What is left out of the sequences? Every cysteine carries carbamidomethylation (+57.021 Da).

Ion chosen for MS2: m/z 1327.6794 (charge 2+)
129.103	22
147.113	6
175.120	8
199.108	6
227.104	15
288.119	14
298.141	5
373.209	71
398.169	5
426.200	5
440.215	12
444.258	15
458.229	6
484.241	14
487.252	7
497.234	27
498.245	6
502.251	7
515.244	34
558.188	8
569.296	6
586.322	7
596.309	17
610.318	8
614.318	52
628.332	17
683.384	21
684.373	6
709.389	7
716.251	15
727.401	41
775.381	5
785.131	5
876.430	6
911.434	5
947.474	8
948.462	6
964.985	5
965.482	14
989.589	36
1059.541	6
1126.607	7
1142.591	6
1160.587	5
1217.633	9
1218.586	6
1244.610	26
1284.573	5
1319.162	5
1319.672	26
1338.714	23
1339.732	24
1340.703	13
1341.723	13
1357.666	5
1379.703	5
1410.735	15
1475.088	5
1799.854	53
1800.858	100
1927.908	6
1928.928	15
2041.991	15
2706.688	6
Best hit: GVSEAAVLKPSEELPAEATSSVEPEK 90%
Elemental formula: C114H188N28O44 | Calculated monoisotopic mass: 2653.3334 Da | Precursor error: +4.1 ppm | Intensity explained: 59% | Backbone bonds with an ion: 12 of 25 | Protein: SR-related and CTD-associated factor 4 (SCAF4, O95104) | Position in protein: 1112-1137 | Taxon: Homo sapiens | Neutral mass: 2653.344 Da
Peak identities:
147.113: y1
373.209: y3
502.251: y4
775.381: y7
876.430: y8
947.474: y9
1244.610: y12
1357.666: y13
1799.854: y17
515.244: b6
614.318: b7
727.401: b8
1410.735: b14
484.241: y4-18
426.200: b5-18
497.234: b6-18
596.309: b7-18
709.389: b8-18
129.103: a2
487.252: a6
586.322: a7
1319.162: p-17^2
199.108: internal-EP-28
227.104: internal-EP
288.119: internal-SEA
298.141: internal-PAE
1800.858: y17 iso1

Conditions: The sample originates from Homo sapiens. Conditions of this sample: material: cell line; strain: A2780. The protease used was trypsin. Acquired with HCD fragmentation.